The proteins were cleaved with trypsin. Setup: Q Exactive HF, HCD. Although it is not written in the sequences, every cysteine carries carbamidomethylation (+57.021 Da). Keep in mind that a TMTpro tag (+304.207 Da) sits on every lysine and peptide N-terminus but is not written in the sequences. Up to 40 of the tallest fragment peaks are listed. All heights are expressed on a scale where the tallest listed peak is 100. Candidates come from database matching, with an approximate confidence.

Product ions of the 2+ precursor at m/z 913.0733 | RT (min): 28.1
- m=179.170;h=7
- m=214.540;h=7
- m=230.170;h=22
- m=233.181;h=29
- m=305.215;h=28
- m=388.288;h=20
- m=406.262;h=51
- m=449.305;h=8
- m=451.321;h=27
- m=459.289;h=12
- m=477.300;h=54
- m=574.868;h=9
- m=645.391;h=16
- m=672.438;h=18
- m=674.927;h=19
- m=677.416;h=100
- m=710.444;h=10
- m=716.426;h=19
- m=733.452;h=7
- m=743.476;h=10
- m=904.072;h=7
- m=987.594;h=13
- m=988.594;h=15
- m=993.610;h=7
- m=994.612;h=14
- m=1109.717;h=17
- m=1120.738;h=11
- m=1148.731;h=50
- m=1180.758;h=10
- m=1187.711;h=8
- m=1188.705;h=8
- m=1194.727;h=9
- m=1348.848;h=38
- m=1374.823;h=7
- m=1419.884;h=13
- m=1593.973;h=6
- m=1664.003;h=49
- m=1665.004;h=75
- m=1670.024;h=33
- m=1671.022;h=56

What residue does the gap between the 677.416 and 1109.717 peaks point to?
A difference of 432.301 is observed; it matches lysine (K) with a TMTpro tag, residue mass 432.302.

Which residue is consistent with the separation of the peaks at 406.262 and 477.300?
The match is alanine (A): gap 71.038, residue mass 71.037.

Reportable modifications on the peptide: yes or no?
No modifications to list.

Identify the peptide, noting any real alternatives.
TAPAAKPEK, very high

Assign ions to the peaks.
y1: 451.321
y3: 677.416
y4: 1109.717
y5: 1180.758
y7: 1348.848
y7^2+: 674.927
y8: 1419.884
y8^2+: 710.444
b1: 406.262
b2: 477.300
b4: 645.391
b5: 716.426
b6: 1148.731
b6^2+: 574.868
b8: 1374.823
b2-H2O: 459.289
a2: 449.305
a6: 1120.738
precursor-H2O^2+: 904.072
internal PAAK: 672.438
cleaved tag: 305.215

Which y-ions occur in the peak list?
y1, y3, y4, y5, y7 and y8.

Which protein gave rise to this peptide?
Tuberin (TSC2, P49815), residues 1160 to 1168.

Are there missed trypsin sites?
Zero.